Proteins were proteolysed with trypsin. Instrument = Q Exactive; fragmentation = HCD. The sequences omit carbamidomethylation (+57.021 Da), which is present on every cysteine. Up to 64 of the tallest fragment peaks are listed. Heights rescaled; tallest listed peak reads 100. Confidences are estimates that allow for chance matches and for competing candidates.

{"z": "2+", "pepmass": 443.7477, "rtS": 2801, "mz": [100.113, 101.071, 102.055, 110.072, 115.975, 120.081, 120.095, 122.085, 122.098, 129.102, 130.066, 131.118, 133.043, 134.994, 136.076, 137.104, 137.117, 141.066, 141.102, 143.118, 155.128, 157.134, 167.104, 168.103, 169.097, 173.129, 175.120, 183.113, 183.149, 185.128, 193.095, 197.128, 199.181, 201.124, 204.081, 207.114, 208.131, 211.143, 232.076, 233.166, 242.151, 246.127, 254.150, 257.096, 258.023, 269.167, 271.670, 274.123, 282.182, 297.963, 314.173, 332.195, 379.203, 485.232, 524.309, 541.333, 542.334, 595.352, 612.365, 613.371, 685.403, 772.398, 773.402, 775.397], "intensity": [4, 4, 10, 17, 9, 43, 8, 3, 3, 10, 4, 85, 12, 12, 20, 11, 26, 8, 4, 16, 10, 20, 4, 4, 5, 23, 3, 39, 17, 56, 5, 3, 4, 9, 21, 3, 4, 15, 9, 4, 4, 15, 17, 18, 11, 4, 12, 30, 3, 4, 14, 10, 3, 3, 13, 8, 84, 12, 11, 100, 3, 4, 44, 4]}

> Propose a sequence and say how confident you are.
LCAPLFR(+10.01) 0.99

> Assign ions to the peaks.
m/z 120.081: immonium F
m/z 133.043: immonium C(cam)
m/z 168.103: y1-NH3
m/z 185.128: y1
m/z 246.127: a2
m/z 271.670: y4++
m/z 274.123: b2
m/z 282.182: internal APL
m/z 332.195: y2
m/z 542.334: y4
m/z 613.371: y5
m/z 773.402: y6